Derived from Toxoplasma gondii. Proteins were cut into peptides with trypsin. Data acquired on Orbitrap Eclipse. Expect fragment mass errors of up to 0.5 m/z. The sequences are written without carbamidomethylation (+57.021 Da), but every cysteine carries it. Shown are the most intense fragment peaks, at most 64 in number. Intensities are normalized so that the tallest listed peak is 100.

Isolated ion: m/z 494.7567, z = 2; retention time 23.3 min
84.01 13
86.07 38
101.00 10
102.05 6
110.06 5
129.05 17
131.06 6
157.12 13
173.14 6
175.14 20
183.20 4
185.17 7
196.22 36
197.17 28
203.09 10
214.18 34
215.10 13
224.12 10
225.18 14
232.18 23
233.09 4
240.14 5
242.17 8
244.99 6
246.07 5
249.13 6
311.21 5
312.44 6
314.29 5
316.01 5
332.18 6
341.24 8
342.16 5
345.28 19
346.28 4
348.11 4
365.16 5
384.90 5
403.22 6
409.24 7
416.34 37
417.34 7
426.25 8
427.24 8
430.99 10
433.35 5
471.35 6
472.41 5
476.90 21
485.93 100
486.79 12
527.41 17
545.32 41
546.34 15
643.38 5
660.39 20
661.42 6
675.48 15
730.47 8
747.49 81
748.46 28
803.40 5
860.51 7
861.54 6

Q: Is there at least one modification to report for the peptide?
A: None.

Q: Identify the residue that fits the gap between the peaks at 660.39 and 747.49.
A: A difference of 87.10 is observed; it matches serine (S), residue mass 87.03.

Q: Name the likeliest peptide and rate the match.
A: QLSDEALGR, 0.99

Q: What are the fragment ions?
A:
86.07: imm. L/I
101.00: a1
157.12: y1-H2O
175.14: y1
214.18: a2
224.12: b2-H2O
225.18: b2-NH3
232.18: y2
242.17: b2
311.21: b3-H2O
345.28: y3
416.34: y4
417.34: y4 isotope
426.25: b4-H2O
427.24: b4-NH3
430.99: y8++
485.93: precursor-H2O++
527.41: y5-H2O
545.32: y5
546.34: y5 isotope
643.38: y6-NH3
660.39: y6
661.42: y6 isotope
730.47: y7-NH3
747.49: y7
748.46: y7 isotope
860.51: y8

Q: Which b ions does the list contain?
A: b2.

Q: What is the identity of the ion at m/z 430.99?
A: The peak at m/z 430.99 belongs to y8++, i.e. the last 8 residues (LSDEALGR), charge 2+.